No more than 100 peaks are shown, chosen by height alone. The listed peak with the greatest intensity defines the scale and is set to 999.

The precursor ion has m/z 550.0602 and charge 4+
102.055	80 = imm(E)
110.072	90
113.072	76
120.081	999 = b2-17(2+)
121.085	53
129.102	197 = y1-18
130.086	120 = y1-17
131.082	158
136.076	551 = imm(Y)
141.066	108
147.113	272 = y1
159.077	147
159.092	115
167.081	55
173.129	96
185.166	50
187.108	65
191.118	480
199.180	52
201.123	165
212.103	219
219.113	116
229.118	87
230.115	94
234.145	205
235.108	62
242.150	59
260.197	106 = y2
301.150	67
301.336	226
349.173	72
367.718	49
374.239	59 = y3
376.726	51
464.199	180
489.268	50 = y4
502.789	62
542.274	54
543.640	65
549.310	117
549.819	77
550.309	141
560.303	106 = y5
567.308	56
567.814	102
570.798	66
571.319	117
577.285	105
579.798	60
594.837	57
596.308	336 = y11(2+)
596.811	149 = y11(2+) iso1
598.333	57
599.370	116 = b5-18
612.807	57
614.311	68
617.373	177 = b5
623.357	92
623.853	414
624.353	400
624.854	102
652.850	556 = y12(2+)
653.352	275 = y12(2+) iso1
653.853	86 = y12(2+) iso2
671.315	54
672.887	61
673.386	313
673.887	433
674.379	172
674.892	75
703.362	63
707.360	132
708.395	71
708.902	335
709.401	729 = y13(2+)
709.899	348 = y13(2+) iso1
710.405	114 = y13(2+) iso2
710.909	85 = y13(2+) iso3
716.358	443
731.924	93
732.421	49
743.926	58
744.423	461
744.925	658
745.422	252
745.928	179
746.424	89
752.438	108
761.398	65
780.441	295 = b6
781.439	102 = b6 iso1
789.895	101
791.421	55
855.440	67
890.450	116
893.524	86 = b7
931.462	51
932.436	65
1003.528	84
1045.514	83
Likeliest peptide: VRIFTYLIGREAAFADNLK (99%)
Formula: C102H161N27O27 | Explained intensity: 37% | Bond coverage: 9 of 18 | From protein: Voltage-dependent calcium channel subunit alpha-2/delta-3 (Cacna2d3, Q9Z1L5) | Organism: Mus musculus | Measured neutral mass: 2196.212 Da | Residues the ladder does not order: V1-T5, G9-F14

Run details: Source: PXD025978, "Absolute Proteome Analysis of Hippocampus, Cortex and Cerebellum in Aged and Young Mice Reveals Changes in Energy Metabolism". The sample material stems from Mus musculus. The sample: strain: C57BL/10J; extract: SDS lysate, MED FASP LysC and trypsin digest. The peptides come from proteins digested with trypsin. Acquisition details: instrument Q Exactive HF, fragmentation HCD.